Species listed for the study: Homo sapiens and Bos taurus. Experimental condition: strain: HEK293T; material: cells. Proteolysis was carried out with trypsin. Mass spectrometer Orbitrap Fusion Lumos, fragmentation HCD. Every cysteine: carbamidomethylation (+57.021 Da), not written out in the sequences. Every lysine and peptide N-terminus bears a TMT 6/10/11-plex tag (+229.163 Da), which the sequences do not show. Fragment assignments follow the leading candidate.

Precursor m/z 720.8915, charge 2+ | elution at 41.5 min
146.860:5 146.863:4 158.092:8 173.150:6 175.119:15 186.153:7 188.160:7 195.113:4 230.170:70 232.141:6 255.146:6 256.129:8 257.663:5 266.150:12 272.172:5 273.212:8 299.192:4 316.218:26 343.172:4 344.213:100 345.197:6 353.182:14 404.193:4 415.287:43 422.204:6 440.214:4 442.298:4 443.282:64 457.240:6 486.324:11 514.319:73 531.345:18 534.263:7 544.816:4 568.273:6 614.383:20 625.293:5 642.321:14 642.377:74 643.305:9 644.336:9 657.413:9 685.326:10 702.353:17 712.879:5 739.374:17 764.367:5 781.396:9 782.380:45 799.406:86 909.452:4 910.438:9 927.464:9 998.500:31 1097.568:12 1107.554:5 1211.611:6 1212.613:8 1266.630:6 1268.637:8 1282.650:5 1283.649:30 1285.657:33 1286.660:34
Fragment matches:
- 175.119: y1 +R
- 232.141: y2 +G
- 534.263: y5 +SSQ
- 702.353: y7 +PA
- 799.406: y8 +P
- 927.464: y9 +Q
- 998.500: y10 +A
- 1097.568: y11 +V
- 344.213: b1 +N
- 443.282: b2 +V
- 514.319: b3 +A
- 642.377: b4 +Q
- 158.092: y1-NH3
- 343.172: y3-NH3
- 685.326: y7-NH3
- 781.396: y8-H2O
- 782.380: y8-NH3
- 909.452: y9-H2O
- 910.438: y9-NH3
- 316.218: a1
- 415.287: a2
- 486.324: a3
- 614.383: a4
- 195.113: internal PP
- 256.129: internal PAS
- 266.150: internal PPA
- 353.182: internal PPAS
- 440.214: internal PPASS
- 568.273: internal PPASSQ
- 230.170: whole tag
Best candidate: NVAQPPASSQGR
Certainty: 0.99
Chemical formula: C57[13C]4H102N19[15N]O20
Explained intensity: 72%
Bonds covered: 8 of 11
Protein: Protein lin-28 homolog B (LIN28B, Q6ZN17)
Location: 168-179
Species: Homo sapiens
Precursor neutral mass: 1439.768 Da